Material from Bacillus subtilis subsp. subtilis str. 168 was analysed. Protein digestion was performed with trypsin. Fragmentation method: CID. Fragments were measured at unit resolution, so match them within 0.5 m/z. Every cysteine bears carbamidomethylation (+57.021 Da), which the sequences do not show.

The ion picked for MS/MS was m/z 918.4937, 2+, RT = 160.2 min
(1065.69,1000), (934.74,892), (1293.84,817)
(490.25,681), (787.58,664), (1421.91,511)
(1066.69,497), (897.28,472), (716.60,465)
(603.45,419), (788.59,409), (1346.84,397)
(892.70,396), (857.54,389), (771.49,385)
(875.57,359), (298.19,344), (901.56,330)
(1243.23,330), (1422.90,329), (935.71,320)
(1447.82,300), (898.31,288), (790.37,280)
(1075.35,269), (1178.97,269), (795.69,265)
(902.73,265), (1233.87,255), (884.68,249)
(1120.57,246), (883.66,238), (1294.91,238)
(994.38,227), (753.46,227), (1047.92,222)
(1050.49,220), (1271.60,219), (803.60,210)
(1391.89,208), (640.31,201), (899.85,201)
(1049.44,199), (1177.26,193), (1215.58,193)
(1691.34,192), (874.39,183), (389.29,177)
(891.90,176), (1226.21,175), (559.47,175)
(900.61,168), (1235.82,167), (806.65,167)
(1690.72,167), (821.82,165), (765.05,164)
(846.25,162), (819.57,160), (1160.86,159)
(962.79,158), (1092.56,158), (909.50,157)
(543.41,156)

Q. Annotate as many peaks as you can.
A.
1065.69  y9+
934.74  y8+
1293.84  y11+
490.25  y4+
787.58  y7+
1421.91  y12+
1066.69  y9+ iso1
716.60  y6+
603.45  y5+
788.59  y7+ iso1
1346.84  b12+
771.49  b7+
298.19  b3-H2O+
1422.90  y12+ iso1
935.71  y8+ iso1
1447.82  b13+
795.69  y14-H2O++
1120.57  b10+
1294.91  y11+ iso1
753.46  b7-H2O+
640.31  b6-H2O+
389.29  y3+
1160.86  y10-H2O+
909.50  precursor-H2O++
543.41  b5+

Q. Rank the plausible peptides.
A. {"DISVQDLMFALLTELK": "99%"}

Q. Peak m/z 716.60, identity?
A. Peak at m/z 716.60, assigned y6+: the last 6 residues (LLTELK), charge 1+.